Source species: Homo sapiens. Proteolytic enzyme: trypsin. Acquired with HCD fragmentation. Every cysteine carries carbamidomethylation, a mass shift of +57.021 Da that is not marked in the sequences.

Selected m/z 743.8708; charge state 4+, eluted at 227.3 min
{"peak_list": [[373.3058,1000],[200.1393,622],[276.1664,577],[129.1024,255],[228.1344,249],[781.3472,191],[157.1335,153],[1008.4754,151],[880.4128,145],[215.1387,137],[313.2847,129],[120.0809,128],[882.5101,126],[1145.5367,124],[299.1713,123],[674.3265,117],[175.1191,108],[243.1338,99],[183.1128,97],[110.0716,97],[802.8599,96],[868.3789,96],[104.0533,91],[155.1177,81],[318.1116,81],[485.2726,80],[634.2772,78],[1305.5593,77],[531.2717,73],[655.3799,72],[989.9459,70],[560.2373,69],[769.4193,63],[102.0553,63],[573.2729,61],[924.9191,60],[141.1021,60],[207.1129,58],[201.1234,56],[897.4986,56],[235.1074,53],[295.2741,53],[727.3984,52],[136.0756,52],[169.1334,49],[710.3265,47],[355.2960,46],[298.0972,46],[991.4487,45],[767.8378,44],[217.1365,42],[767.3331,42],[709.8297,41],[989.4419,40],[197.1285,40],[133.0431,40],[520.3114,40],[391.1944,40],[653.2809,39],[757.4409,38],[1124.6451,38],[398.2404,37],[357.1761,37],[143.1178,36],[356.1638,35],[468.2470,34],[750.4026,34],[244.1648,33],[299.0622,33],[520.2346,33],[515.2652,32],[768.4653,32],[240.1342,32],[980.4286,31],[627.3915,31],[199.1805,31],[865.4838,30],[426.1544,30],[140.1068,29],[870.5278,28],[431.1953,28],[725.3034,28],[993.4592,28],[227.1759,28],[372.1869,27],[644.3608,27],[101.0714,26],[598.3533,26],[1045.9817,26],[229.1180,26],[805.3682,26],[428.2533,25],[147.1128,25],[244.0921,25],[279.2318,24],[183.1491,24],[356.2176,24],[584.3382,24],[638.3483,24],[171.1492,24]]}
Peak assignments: y1 = 175.1191; y2 = 276.1664; y3 = 391.1944; y4 = 520.2346; y5 = 634.2772; y6 = 781.3472; y7 = 880.4128; y8 = 1008.4754; y9 = 1145.5367; y9(2+) = 573.2729; y10 = 1305.5593; y10(2+) = 653.2809; y11(2+) = 709.8297; y12(2+) = 767.3331; y13(2+) = 802.8599; y14(2+) = 868.3789; y15(2+) = 924.9191; y16(2+) = 989.4419; y17(2+) = 1045.9817; b2 = 228.1344; b3 = 299.1713; b4 = 398.2404; b6 = 655.3799; b7 = 769.4193; b8 = 882.5101; b10 = 1124.6451; y8-17 = 991.4487; y16-18(2+) = 980.4286; b6-17 = 638.3483; b8-17 = 865.4838; a2 = 200.1393; int. LI-28 = 199.1805; int. DI-28 = 201.1234; int. IE-28 = 215.1387; int. LI = 227.1759; int. DI = 229.1180; int. IE = 243.1338; int. EN = 244.0921; int. CH = 298.0972; int. MAD = 318.1116; int. LIE = 356.2176; int. ENL = 357.1761; int. KEN = 372.1869; int. CHQ = 426.1544; int. AVKE = 428.2533; int. LMAD = 431.1953; int. KENL = 485.2726; imm Q = 101.0714; imm E = 102.0553; imm M = 104.0533; imm H = 110.0716; imm F = 120.0809; imm C(cam) = 133.0431; y11(2+) isotope = 710.3265; y12(2+) isotope = 767.8378; y16(2+) isotope = 989.9459
ID: NIAVKENLIELMADICHQVFNEDTR - 99%
Cleavages seen: 22 of 24; Source protein: Serine-protein kinase ATM (ATM, Q13315); Order taken from the database: N1-I2, K5-E6